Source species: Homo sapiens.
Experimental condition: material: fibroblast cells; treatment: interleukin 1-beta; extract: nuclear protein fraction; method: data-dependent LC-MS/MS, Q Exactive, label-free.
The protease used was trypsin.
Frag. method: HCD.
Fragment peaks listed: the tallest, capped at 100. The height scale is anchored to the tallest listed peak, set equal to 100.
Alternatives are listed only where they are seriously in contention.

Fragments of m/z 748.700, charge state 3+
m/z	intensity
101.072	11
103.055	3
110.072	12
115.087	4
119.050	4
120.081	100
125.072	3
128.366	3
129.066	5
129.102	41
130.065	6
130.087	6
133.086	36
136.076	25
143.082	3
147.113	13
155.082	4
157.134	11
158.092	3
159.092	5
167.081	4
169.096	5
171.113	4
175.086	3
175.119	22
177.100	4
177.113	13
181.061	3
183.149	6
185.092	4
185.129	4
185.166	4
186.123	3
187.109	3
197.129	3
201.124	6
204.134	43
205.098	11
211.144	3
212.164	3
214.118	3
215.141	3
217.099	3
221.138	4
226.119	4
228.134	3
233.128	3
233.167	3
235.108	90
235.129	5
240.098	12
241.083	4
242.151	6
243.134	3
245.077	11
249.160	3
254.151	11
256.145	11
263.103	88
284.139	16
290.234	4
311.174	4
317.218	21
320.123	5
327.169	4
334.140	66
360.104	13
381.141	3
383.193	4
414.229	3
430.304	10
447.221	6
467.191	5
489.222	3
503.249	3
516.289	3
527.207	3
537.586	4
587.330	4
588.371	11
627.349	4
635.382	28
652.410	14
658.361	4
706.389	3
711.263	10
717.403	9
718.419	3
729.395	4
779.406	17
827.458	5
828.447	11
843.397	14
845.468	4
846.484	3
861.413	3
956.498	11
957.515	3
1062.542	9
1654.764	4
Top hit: DFAIFGFDEDLQQEGTLLGK selected as M+1
Assignment confidence: highly likely, 90%
Lower-ranked matches: none
Modifications: none | Calculated monoisotopic mass: 2242.0794 Da | Explained intensity: 58% | Bond coverage: 9 of 19 | Protein: SUN domain-containing protein 2 (SUN2, Q9UH99)
Fragment ions:
147.113	y(1)
204.134	y(2)
317.218	y(3)
430.304	y(4)
588.371	y(6)
845.468	y(8)
263.103	b(2)
334.140	b(3)
447.221	b(4)
129.102	y(1)-H2O
130.087	y(1)-NH3
186.123	y(2)-H2O
187.109	y(2)-NH3
827.458	y(8)-H2O
828.447	y(8)-NH3
956.498	y(9)-NH3
235.108	a(2)
157.134	internal AI-CO
171.113	internal LG
185.129	internal AI
197.129	internal TL-H2O
205.098	internal FG
215.141	internal TL
242.151	internal LQ
245.077	internal DE
320.123	internal GFD
360.104	internal DED
467.191	internal FGFD
101.072	Imm-Q
120.081	Imm-F